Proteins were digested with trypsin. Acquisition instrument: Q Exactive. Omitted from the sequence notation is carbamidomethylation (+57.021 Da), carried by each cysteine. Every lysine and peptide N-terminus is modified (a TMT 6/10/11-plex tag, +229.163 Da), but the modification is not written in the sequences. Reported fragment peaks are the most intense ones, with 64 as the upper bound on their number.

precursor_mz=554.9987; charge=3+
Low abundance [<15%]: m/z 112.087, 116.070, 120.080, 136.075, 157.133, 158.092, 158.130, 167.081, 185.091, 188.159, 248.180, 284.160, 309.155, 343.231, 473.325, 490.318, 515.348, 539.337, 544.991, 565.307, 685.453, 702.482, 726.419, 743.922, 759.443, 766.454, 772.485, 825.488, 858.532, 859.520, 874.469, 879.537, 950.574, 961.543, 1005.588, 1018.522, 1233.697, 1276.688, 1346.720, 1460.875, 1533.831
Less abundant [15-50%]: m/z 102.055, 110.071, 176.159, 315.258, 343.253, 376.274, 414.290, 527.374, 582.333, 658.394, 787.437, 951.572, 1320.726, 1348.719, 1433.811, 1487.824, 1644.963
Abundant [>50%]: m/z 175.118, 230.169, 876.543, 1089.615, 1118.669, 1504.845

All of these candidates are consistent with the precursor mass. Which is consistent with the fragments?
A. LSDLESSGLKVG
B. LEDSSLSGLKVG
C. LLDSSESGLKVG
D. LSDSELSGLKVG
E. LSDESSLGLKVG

Option A, LSDLESSGLKVG.

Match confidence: fairly high
Ion assignments: 102.055 (imm E), 230.169 (whole tag), 315.258 (a1), 343.231 (y5-NH3^2), 343.253 (b1), 515.348 (y3-NH3), 658.394 (b4), 685.453 (y5-NH3), 702.482 (y5), 759.443 (a5), 772.485 (y6-NH3), 787.437 (b5), 858.532 (y7-H2O), 859.520 (y7-NH3), 874.469 (b6), 876.543 (y7), 1005.588 (y8), 1018.522 (b8), 1118.669 (y9), 1233.697 (y10), 1320.726 (y11)